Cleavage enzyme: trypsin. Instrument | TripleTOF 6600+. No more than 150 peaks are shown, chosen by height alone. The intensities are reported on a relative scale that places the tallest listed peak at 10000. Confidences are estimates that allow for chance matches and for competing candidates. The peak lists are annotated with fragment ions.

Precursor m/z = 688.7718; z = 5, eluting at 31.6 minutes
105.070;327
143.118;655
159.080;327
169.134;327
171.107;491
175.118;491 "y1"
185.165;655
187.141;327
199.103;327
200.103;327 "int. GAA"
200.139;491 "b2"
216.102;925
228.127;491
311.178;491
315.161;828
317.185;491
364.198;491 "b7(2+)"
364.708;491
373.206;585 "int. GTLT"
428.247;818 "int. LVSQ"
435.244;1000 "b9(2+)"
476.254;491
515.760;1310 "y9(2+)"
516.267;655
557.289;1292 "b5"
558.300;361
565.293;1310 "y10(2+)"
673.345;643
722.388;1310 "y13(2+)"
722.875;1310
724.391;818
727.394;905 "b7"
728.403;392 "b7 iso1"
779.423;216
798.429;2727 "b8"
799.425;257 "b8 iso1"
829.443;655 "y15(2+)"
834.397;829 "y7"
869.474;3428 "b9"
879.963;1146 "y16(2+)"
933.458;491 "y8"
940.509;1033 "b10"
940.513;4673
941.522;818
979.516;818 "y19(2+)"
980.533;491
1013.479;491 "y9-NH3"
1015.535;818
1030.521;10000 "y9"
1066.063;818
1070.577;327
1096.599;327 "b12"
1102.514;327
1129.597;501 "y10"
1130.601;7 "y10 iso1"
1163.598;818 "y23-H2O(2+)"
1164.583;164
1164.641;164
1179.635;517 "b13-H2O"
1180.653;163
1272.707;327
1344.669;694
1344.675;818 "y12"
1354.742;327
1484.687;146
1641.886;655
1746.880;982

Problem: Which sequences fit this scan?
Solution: KAEEVLGAAAVGTLTAGAATTLVSQVPVDDEATKR
Estimated confidence: 99%

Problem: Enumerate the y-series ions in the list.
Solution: y1, y7, y8, y9, y10, y12, y13, y15, y16 and y19.

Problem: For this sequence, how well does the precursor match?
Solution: Calculated m/z 688.7714 implies an error of +0.6 ppm.

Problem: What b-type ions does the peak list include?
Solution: b2, b5, b7, b8, b9, b10 and b12.

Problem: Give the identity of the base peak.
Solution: m/z 1030.521: y9, the last 9 residues (PVDDEATKR), charge 1+.